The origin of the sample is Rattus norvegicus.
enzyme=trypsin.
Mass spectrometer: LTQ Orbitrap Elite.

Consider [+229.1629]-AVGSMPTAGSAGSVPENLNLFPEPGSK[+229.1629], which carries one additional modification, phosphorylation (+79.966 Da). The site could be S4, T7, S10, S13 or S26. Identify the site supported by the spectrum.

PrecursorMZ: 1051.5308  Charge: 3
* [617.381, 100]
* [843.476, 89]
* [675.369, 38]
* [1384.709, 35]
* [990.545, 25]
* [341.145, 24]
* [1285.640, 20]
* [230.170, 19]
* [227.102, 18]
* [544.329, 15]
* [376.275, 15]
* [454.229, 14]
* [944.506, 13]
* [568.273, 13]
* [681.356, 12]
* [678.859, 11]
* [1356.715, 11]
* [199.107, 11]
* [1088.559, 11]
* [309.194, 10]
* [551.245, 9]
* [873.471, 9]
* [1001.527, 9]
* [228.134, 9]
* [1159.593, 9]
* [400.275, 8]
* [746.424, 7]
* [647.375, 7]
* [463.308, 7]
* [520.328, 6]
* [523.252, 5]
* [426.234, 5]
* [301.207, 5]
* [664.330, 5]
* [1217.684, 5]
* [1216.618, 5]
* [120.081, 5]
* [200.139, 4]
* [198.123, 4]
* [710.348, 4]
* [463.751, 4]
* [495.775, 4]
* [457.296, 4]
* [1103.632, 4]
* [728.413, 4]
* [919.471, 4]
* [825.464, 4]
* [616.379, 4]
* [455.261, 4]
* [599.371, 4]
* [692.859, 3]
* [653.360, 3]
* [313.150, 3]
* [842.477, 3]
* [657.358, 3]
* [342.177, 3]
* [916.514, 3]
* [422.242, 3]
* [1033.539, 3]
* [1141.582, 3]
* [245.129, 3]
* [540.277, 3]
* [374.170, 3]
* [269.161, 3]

It is S13, and not S10, that fits b10 at 1088.559, b11 at 1159.593 and b12 at 1216.618. What is seen for b7 at 873.471, b8 at 944.506 and b10 at 1088.559 fits S13 and does not fit T7. The ion evidence from b4 at 544.329, b5 at 675.369 and b8 at 944.506 matches a modified S13 and not a modification on S4. The modification is assigned to S13: [+229.1629]-AVGSMPTAGSAGS[+79.9663]VPENLNLFPEPGSK[+229.1629].

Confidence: 99%
Explained peaks:
  376.275 y1 +K[+229.1629]
  463.308 y2 +S
  520.328 y3 +G
  617.381 y4 +P
  309.194 y4++
  746.424 y5 +E
  843.476 y6 +P
  422.242 y6++
  990.545 y7 +F
  495.775 y7++
  1103.632 y8 +L
  301.207 b1 +[+229.1629]-A
  400.275 b2 +V
  457.296 b3 +G
  544.329 b4 +S
  675.369 b5 +M
  873.471 b7 +PT
  944.506 b8 +A
  1001.527 b9 +G
  1088.559 b10 +S
  1159.593 b11 +A
  1216.618 b12 +G
  599.371 y4-H2O
  728.413 y5-H2O
  825.464 y6-H2O
  657.358 b5-H2O
  1141.582 b11-H2O
  1285.640 b13-H3PO4
  1384.709 b14-H3PO4
  647.375 a5
  916.514 a8
  199.107 internal PT
  200.139 internal NL-CO
  227.102 internal PE
  228.134 internal NL
  245.129 internal FP
  341.145 internal PEN
  342.177 internal NLN
  374.170 internal FPE
  454.229 internal PENL
  455.261 internal NLNL
  568.273 internal PENLN
  681.356 internal PENLNL
  120.081 immonium F
  230.170 intact tag